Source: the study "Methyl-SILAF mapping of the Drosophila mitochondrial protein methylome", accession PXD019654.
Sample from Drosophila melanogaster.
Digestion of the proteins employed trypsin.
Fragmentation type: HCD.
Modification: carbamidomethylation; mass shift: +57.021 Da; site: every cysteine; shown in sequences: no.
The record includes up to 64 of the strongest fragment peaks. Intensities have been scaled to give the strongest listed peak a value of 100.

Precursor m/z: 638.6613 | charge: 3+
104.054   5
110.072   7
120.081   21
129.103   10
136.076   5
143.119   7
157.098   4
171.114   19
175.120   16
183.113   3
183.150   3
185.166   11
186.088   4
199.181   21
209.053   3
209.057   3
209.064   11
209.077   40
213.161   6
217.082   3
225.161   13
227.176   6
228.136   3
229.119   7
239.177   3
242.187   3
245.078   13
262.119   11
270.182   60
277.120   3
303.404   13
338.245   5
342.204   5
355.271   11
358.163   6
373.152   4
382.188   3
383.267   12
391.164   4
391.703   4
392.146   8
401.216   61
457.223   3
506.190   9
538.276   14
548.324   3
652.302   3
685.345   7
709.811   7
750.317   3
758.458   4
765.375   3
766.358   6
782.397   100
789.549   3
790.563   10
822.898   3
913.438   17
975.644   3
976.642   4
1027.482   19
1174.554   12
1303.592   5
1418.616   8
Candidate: LGVLIDEFNMPFHPER (secure, 99%)
Modified residues: none
Theoretical neutral mass: 1912.9506 Da
Mass error: +6.0 ppm
Explained intensity: 80%
Observed mass: 1912.962 Da
Peak labels: imm. M = 104.054 | imm. H = 110.072 | imm. F = 120.081 | GV-28 internal = 129.103 | a2 = 143.119 | GV internal = 157.098 | b2 = 171.114 | y1 = 175.120 | VL-28 internal = 185.166 | LI-28 internal = 199.181 | VL internal = 213.161 | DE-28 internal = 217.082 | LI internal = 227.176 | ID internal = 229.119 | a3 = 242.187 | DE internal = 245.078 | FN internal = 262.119 | b3 = 270.182 | EF internal = 277.120 | LID internal = 342.204 | a4 = 355.271 | IDE internal = 358.163 | EFN-18 internal = 373.152 | PFH internal = 382.188 | b4 = 383.267 | EFN internal = 391.164 | y6(2+) = 391.703 | DEF internal = 392.146 | y3 = 401.216 | y7(2+) = 457.223 | DEFN internal = 506.190 | y4 = 538.276 | y10(2+) = 652.302 | y5 = 685.345 | y11(2+) = 709.811 | y6-17 = 765.375 | y12(2+) = 766.358 | y6 = 782.397 | y13(2+) = 822.898 | y7 = 913.438 | y8 = 1027.482 | y9 = 1174.554 | y10 = 1303.592 | y11 = 1418.616